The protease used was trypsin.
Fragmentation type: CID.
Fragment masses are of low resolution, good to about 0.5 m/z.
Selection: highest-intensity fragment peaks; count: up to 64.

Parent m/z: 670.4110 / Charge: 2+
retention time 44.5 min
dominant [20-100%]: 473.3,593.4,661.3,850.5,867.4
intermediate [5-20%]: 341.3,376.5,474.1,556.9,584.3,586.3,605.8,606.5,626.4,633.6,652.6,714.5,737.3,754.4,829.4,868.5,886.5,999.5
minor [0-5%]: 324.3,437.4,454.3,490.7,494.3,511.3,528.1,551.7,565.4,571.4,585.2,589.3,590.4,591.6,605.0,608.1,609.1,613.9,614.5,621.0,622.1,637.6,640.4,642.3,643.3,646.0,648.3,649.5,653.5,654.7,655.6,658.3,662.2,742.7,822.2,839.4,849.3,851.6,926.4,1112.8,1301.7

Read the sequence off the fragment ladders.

A precursor at m/z 670.4110 with charge 2+ means a neutral mass of 1338.807 Da.

The y ladder begins at 19.018 (water plus a proton) and is read from the C-terminus:
y2 473.3: +454.3 = a gap that fits K(+229.16) + P (order open)
y3 586.3: +113.0 = L/I
y4 714.5: +128.2 = Q
y5 829.4: +114.9 = D
y6 886.5: +57.1 = G
y7 999.5: +113.0 = L/I
y8 1112.8: +113.3 = L/I
Spacing between the final y ion and MH+: 227.0 = a gap that fits A + R, or L/I + N, or Q + V (order open)

b ions in order from the N-terminus, measured from a proton (1.007):
b ion 341.3: +340.3 = a gap that this step does not resolve
b ion 454.3: +113.0 = L/I
b ion 511.3: +57.0 = G
b ion 626.4: +115.1 = D
b ion 754.4: +128.0 = Q
b ion 867.4: +113.0 = L/I
How far from the last b ion to MH+ minus water? 454.4 = a gap that fits K(+229.16) + P (order open)

Sequence with mass gaps: (227.0 Da)LLGDQL(454.3 Da). Leu and Ile weigh the same, so both are written L.

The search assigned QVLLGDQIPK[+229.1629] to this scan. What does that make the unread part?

QV weighs 227.127, for the gap of 227.0.
PK[+229.1629] weighs 454.311, for the gap of 454.3.
The whole peptide comes to 1338.807 Da, against 1338.807 measured.

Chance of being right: 0.99
Peak labels:
473.3	y2
661.3	p-H2O++
867.4	b8
850.5	b8-NH3
886.5	y6
586.3	y3
737.3	b7-NH3
556.9	y8++
474.1	y2 M+1
714.5	y4
999.5	y7
754.4	b7
626.4	b6
341.3	b3
829.4	y5
494.3	b5-NH3
454.3	b4
1112.8	y8
324.3	b3-NH3
851.6	b8-NH3 M+1
511.3	b5